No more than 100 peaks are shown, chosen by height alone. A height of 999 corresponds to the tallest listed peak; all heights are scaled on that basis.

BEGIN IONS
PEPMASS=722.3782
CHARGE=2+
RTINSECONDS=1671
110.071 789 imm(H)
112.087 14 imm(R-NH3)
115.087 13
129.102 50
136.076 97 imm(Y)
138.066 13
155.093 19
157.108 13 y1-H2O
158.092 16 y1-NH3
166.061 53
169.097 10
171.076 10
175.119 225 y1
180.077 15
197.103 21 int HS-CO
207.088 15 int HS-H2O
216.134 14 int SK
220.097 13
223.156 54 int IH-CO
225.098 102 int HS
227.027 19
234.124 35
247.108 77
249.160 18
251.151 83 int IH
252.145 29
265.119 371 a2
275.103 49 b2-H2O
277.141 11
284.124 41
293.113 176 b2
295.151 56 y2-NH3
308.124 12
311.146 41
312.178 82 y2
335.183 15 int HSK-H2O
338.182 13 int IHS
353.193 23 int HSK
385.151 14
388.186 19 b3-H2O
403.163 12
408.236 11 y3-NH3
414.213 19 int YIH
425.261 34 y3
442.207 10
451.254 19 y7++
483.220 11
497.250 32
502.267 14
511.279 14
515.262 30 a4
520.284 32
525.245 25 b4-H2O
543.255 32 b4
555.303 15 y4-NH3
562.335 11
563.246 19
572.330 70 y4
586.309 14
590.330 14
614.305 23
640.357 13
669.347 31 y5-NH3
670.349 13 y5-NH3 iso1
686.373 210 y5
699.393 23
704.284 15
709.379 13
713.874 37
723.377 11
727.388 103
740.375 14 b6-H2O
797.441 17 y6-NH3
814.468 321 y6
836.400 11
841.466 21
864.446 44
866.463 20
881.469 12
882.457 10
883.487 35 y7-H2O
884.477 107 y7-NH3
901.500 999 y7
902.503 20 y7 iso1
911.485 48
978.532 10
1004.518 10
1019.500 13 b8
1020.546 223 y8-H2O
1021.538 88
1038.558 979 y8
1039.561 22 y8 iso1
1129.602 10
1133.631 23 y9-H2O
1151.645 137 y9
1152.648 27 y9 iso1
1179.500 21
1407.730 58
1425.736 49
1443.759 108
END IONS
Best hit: EYIHSKNFIHR, 0.99
PTMs: none
Formula: C66H98N20O17
Calculated mass: 1442.7419 Da
Precursor mass error: -0.0 ppm
Observed mass: 1442.742 Da

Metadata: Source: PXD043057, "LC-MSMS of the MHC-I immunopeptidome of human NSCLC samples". The sample was taken from Homo sapiens. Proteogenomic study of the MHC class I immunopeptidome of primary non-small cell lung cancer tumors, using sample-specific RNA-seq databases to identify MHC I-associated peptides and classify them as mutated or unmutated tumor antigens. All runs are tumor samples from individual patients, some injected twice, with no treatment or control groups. Conditions of this sample: material: lung tumor tissue; clinical group: non-small cell lung carcinoma; extract: MHC class I immunoprecipitation (W6/32), eluted peptides. Enzyme: none (no digestion step). Instrument: orbitrap.